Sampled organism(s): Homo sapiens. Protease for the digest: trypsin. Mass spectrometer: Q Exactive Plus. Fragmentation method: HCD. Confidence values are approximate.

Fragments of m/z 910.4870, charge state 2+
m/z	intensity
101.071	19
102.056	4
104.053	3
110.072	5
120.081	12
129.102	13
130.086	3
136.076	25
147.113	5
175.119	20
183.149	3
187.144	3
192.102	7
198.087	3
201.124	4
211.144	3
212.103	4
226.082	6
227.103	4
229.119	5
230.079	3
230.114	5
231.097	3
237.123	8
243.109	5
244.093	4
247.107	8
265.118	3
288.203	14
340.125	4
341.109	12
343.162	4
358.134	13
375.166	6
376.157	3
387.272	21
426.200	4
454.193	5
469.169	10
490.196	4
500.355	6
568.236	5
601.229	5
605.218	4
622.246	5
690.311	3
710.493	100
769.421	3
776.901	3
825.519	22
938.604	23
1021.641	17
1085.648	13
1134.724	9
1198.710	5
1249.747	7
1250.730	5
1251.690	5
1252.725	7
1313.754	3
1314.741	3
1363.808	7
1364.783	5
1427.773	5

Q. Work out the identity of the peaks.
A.
- 101.071: imm(Q)
- 104.053: imm(M)
- 136.076: imm(Y)
- 175.119: y1
- 183.149: int PL-CO
- 201.124: int DL-CO
- 211.144: int PL
- 212.103: int TQ-H2O
- 229.119: int DL
- 230.114: int TQ
- 237.123: a2
- 243.109: int QN
- 247.107: b2-H2O
- 265.118: b2
- 288.203: y2
- 343.162: int NDL
- 358.134: int QND
- 375.166: b3-H2O
- 387.272: y3
- 490.196: b4-NH3
- 500.355: y4
- 605.218: b5-NH3
- 622.246: b5
- 710.493: y6
- 769.421: y13-H2O(2+)
- 825.519: y7
- 938.604: y8
- 1021.641: y9-CH4SO
- 1085.648: y9
- 1134.724: y10-CH4SO
- 1249.747: y11-CH4SO
- 1313.754: y11

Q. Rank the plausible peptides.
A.
- YTQNDLM[+15.9949]IDPLIVLR - confident

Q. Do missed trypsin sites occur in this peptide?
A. There are none.

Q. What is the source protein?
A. Integrator complex subunit 2 (INTS2, Q9H0H0), residues 848 to 862.